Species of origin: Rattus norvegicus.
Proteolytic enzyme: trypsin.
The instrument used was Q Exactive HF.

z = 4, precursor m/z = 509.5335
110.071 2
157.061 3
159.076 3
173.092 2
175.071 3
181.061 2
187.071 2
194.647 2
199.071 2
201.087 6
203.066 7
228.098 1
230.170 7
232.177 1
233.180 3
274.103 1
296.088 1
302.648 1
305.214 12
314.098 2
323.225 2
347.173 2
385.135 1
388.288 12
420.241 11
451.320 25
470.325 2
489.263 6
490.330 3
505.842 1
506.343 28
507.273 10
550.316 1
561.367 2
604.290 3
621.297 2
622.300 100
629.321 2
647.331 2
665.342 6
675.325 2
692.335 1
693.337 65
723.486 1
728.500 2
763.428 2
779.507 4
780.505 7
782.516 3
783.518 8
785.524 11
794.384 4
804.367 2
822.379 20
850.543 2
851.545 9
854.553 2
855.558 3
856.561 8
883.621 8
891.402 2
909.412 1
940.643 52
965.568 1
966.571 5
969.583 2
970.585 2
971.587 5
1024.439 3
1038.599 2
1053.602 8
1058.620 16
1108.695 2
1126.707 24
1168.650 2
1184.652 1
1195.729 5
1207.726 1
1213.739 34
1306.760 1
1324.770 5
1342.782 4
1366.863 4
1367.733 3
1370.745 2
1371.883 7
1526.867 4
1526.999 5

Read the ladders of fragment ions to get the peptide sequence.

The precursor is at m/z 509.5335, its charge is 4+, and its neutral mass is 2034.105 Da.

The y ladder begins at 19.018 (water plus a proton) and is read from the C-terminus:
y1 451.320: +432.302 = K(+304.21)
y2 883.621: +432.301 = K(+304.21)
y3 940.643: +57.022 = G
y 1126.707: +186.064 = maybe W, or A + D, or E + G; order not shown
y 1213.739: +87.032 = S
y 1342.782: +129.043 = E
Gap from the last y ion to MH+: 692.33 = unidentified residues

b series from the N-terminal end, starting value H+ (1.007):
b1 420.241: +419.234 = D with the terminal +304.21
b2 507.273: +87.032 = S
b3 622.300: +115.027 = D
b4 693.337: +71.037 = A
b5 822.379: +129.042 = E
b6 909.412: +87.033 = S
b7 1024.439: +115.027 = D

The complement of y 940.643 lies 71.04 from b 1024.439: A

Result: [TMTpro]-DSDAESDAGK[TMTpro]K[TMTpro], 2034.105 Da (calculated).

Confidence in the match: 0.99
Peaks accounted for:
ion	m/z
b3	622.300
b4	693.337
y3	940.643
y6	1213.739
y4++	506.343
y1	451.320
y5	1126.707
b5	822.379
cleaved tag	305.214
b1	420.241
b2	507.273
y2	883.621
SD internal	203.066
a4	665.342
b2-H2O	489.263
AE internal	201.087
y6-H2O	1195.729
y7-H2O	1324.770
a5	794.384
y7	1342.782
GK[TMTpro] internal	490.330
b7	1024.439
SD-CO internal	175.071
DA-CO internal	159.076
b3-H2O	604.290
DA internal	187.071
AGK[TMTpro] internal	561.367
b4-H2O	675.325
AE-CO internal	173.092
y5-H2O	1108.695
b6-H2O	891.402
b5-H2O	804.367
SDA internal	274.103
b6	909.412